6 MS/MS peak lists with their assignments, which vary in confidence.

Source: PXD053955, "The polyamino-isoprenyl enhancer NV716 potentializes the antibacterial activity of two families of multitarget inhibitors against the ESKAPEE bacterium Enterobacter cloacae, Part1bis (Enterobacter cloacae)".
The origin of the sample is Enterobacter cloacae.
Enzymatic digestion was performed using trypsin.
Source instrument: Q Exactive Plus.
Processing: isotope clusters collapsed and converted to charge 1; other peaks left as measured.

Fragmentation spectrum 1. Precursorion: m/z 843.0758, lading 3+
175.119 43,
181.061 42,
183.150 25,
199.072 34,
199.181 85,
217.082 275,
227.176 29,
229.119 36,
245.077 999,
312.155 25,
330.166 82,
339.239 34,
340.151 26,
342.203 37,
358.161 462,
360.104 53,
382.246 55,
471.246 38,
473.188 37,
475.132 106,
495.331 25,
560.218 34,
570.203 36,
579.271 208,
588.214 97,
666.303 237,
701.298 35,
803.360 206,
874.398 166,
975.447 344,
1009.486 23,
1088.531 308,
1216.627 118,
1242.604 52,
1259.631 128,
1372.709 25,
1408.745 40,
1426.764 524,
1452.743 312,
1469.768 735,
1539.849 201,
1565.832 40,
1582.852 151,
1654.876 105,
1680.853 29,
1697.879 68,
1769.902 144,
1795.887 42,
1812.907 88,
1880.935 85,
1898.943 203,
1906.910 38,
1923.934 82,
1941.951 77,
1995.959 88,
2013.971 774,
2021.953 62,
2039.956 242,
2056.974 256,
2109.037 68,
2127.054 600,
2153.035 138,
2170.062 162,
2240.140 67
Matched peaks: 175.119 is y1 +R; 579.271 is y4 +PC(+57.02)F; 666.303 is y5 +S; 803.360 is y6 +H; 874.398 is y7 +A; 975.447 is y8 +T; 1088.531 is y9 +L; 1259.631 is y10 +K(+43.01); 1372.709 is y11 +I; 1469.768 is y12 +P; 1582.852 is y13 +L; 1697.879 is y14 +D; 1812.907 is y15 +D; 1941.951 is y16 +E; 2056.974 is y17 +D; 2170.062 is y18 +I; 245.077 is b2 +DE; 358.161 is b3 +I; 471.246 is b4 +I; 1242.604 is y10-17; 1452.743 is y12-17; 1565.832 is y13-17; 1680.853 is y14-17; 1795.887 is y15-17; 1923.934 is y16-18; 2039.956 is y17-17; 2153.035 is y18-17; 340.151 is b3-18; 217.082 is a2; 330.166 is a3; 199.181 is II-28 internal; 227.176 is II internal; 229.119 is ID internal; 342.203 is IID internal; 360.104 is DED internal; 382.246 is PIK(+43.01) internal; 473.188 is IDED internal; 475.132 is DEDD internal; 495.331 is LPIK(+43.01) internal
Top hit: DEIIDEDDLPIK(+43.01)LTAHSPC(+57.02)FR
Match probability: 90%
Other contenders: none close
Theoretical neutral mass: 2526.2061 Da
Backbone bonds with an ion: 17 of 20

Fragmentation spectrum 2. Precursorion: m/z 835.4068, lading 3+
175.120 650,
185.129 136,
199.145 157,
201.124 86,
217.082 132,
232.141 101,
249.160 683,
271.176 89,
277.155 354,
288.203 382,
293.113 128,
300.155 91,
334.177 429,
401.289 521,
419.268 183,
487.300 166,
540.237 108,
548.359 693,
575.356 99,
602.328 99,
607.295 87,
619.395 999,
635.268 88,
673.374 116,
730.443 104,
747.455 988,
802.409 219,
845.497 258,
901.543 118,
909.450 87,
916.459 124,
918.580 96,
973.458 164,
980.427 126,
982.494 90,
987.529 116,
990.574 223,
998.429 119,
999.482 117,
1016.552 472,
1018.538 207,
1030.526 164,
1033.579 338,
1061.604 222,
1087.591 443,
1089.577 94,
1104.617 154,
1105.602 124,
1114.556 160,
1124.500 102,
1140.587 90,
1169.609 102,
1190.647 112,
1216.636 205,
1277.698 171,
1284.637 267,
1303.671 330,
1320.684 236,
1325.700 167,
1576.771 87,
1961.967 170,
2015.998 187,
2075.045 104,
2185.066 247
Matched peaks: 175.120 is y1 +R; 288.203 is y2 +I; 401.289 is y3 +L; 548.359 is y4 +F; 619.395 is y5 +A; 747.455 is y6 +Q; 1033.579 is y8 +DK(+43.01); 1104.617 is y9 +A; 1320.684 is y11 +SE; 277.155 is b2 +YL; 334.177 is b3 +G; 271.176 is y2-17; 1016.552 is y8-17; 1087.591 is y9-17; 1216.636 is y10-17; 1303.671 is y11-17; 1576.771 is y13-17; 980.427 is b9-18; 249.160 is a2; 217.082 is ES internal; 293.113 is YE internal
Top hit: YLGIGDYESWSEADK(+43.01)QAFLIR
Match probability: 90%
Other contenders: none close
Theoretical neutral mass: 2503.2020 Da
Backbone bonds with an ion: 11 of 20

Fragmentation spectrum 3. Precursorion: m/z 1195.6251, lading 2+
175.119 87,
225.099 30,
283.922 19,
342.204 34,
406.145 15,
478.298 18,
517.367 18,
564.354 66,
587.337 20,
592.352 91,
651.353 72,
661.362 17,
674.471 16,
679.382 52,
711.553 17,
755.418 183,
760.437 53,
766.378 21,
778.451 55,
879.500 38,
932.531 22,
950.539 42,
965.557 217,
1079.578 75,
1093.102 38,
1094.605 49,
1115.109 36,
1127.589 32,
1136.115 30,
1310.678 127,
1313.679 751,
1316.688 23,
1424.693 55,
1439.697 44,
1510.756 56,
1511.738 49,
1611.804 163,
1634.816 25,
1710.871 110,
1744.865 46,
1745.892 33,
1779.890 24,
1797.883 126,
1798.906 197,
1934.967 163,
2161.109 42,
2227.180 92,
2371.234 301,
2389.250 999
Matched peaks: 175.119 is y1 +R; 587.337 is y5; 755.418 is y7 +PA; 965.557 is y9 +PL; 1094.605 is y10 +E; 1310.678 is y12 +SE; 1510.756 is y14 +AE; 1611.804 is y15 +T; 1710.871 is y16 +V; 1797.883 is y17 +S; 1934.967 is y18 +H; 2161.109 is y20 +LL; 342.204 is b3 +LDL; 592.352 is b5 +LH; 679.382 is b6 +S; 778.451 is b7 +V; 879.500 is b8 +T; 950.539 is b9 +A; 1079.578 is b10 +E; 1424.693 is b13 +SEE; 1634.816 is b15 +PL; 1779.890 is y17-18; 661.362 is b6-18; 760.437 is b7-18; 932.531 is b9-18; 564.354 is a5; 2389.250 is prec; 225.099 is HS internal
Top hit: LDLLHSVTAESEEPLPAGQLNR via the M+1 peak
Match probability: 50%
Other contenders: LDLLHSVTAESEEPLPAGQINR via the M+1 peak (prob. 50%)

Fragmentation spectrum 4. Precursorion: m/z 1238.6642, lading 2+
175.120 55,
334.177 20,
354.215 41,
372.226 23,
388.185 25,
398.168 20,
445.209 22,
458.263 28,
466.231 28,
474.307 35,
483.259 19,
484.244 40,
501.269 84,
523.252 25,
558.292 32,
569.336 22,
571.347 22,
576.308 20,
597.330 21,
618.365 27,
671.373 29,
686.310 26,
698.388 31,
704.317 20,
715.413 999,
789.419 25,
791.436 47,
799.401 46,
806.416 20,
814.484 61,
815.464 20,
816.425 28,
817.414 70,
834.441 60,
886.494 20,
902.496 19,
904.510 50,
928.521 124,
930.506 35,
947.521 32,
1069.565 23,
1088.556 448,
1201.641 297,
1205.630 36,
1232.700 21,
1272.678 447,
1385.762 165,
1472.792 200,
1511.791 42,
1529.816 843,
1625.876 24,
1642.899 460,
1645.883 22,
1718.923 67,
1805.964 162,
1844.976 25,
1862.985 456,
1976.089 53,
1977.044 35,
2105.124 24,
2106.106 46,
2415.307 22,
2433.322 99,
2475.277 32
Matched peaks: 175.120 is y1 +R; 474.307 is y4 +SLV; 618.365 is y6 +GS; 715.413 is y7 +P; 814.484 is y8 +V; 928.521 is y9 +N; 1088.556 is y10 +C(+57.02); 1201.641 is y11 +I; 1272.678 is y12 +A; 1385.762 is y13 +L; 1472.792 is y14 +S; 1529.816 is y15 +G; 1642.899 is y16 +L; 1805.964 is y17 +Y; 1862.985 is y18 +G; 2105.124 is y20 +EL; 372.226 is b3 +LSK(+43.01); 501.269 is b4 +E; 671.373 is b6 +LG; 834.441 is b7 +Y; 947.521 is b8 +L; 698.388 is y7-17; 1625.876 is y16-17; 1844.976 is y18-18; 354.215 is b3-18; 483.259 is b4-18; 484.244 is b4-17; 597.330 is b5-17; 816.425 is b7-18; 817.414 is b7-17; 334.177 is LGY internal; 388.185 is SK(+43.01)E internal
Top hit: LSK(+43.01)ELGYLGSLAIC(+57.02)NVPGSSLVR
Match probability: 90%
Other contenders: none close
Theoretical neutral mass: 2475.3155 Da
Backbone bonds with an ion: 17 of 22

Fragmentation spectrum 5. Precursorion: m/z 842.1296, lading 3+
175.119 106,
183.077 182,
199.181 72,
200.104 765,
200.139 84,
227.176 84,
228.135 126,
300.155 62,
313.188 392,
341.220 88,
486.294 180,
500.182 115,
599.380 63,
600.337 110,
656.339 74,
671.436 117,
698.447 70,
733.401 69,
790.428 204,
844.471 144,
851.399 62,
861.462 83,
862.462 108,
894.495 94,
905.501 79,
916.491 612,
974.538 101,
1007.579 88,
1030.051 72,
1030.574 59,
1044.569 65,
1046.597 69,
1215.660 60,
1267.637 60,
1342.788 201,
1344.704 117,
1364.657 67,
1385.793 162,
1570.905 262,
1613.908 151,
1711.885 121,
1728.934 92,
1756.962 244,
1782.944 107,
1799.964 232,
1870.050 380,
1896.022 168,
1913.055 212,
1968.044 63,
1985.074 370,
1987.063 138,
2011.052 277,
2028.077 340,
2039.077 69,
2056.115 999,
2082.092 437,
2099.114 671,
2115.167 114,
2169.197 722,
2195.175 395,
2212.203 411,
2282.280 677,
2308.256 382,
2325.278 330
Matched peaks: 175.119 is y1 +R; 671.436 is y5; 1385.793 is y11; 1613.908 is y13 +LD; 1728.934 is y14 +D; 1799.964 is y15 +A; 1913.055 is y16 +L; 2028.077 is y17 +D; 2099.114 is y18 +A; 2212.203 is y19 +L; 2325.278 is y20 +L; 200.104 is b2 +AQ; 313.188 is b3 +L; 1782.944 is y15-17; 1896.022 is y16-17; 2011.052 is y17-17; 2082.092 is y18-17; 2195.175 is y19-17; 2308.256 is y20-17; 183.077 is b2-17; 861.462 is b16-17^2; 199.181 is LL-28 internal; 200.139 is LN-28 internal; 227.176 is LL internal; 228.135 is LN internal; 300.155 is LAD internal; 341.220 is LLN internal
Top hit: AQLLADLADLDVLSKD(+57.02)DLLNRR
Match probability: 25%
Other contenders: AQLLADLADLDVLSKDD(+57.02)LLNRR (prob. 25%); AQLLADLADLDVLSK(+57.02)DDLLNRR (prob. 20%); another sequence or form (prob. 30%)

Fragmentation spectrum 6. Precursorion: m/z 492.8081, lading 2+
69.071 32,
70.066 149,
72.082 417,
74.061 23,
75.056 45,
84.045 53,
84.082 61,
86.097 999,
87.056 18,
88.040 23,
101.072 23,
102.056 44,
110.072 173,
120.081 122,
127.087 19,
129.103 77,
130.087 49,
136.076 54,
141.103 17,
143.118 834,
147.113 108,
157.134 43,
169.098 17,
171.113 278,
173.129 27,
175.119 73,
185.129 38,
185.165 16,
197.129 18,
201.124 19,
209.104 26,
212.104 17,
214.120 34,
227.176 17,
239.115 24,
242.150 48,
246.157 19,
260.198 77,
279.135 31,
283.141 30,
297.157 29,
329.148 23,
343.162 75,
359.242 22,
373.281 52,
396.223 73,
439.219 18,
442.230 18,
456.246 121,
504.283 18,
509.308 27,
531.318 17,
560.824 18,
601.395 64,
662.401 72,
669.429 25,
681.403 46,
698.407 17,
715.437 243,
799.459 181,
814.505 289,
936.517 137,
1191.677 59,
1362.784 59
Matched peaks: 147.113 is y1 +K; 260.198 is y2 +I; 373.281 is y3 +L; 601.395 is y5 +S(+27.99)I; 715.437 is y6 +N; 814.505 is y7 +V; 171.113 is b2 +GI; 129.103 is y1-18; 130.087 is y1-17; 698.407 is y6-17; 143.118 is a2; 214.120 is VN internal; 227.176 is IL internal; 329.148 is VNS(+27.99) internal; 343.162 is NS(+27.99)I internal; 442.230 is IVNS(+27.99) internal; 456.246 is NS(+27.99)IL internal; 72.082 is V immonium; 84.082 is K-17 immonium; 86.097 is L/I immonium; 87.056 is N immonium
Top hit: GIVNS(+27.99)ILIK
Match probability: 90%
Other contenders: none close
Theoretical neutral mass: 983.6015 Da
Backbone bonds with an ion: 6 of 8